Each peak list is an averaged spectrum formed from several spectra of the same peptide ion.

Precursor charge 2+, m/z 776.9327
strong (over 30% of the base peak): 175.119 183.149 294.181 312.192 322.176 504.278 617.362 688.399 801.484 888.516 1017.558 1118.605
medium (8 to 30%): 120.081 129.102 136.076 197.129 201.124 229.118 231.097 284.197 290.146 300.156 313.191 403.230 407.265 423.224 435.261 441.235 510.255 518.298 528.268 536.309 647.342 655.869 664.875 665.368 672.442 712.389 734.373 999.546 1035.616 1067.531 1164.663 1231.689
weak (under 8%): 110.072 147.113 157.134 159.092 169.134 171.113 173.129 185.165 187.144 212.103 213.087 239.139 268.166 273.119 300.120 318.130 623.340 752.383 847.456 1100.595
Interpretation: E(pyro)LPLTESLALTIDR (confidence 99%)
Modifications: cyclisation to pyroglutamate on E1 | Chemical formula: C69H117N17O23 | Calculated mass: 1551.8508 Da | Matched intensity: 77% | Cleavages seen: 12 of 13
Labelled peaks: y_8 = 888.52, y_10 = 1118.61, y_6 = 688.40, y_9 = 1017.56, y_1 = 175.12, y_4 = 504.28, b_3 = 322.18, a_3 = 294.18, y_5 = 617.36, internal PLT = 312.19, y_7 = 801.48, b_5 = 536.31, b_5-18 = 518.30, y_12-18^2+ = 655.87, internal PLT iso1 = 313.19, y_3 = 403.23, internal ID = 229.12, b_6-18 = 647.34, internal SL = 201.12, b_4 = 435.26, y_2 = 290.15, y_12^2+ = 664.88, y_11 = 1231.69, a_4 = 407.27, b_7-18 = 734.37, internal PLTE = 441.24, y_12^2+ iso1 = 665.37, a_2 = 197.13, internal TE = 231.10, internal PLTES = 528.27, y_9-18 = 999.55, b_8-18 = 847.46, y_10-18 = 1100.60, internal SL-28 = 173.13, internal TES-18 = 300.12, internal TE-18 = 213.09, b_7 = 752.38, internal TES = 318.13, y_2-17 = 273.12

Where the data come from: Organism of origin: Escherichia coli. The spectra were recorded with HCD fragmentation.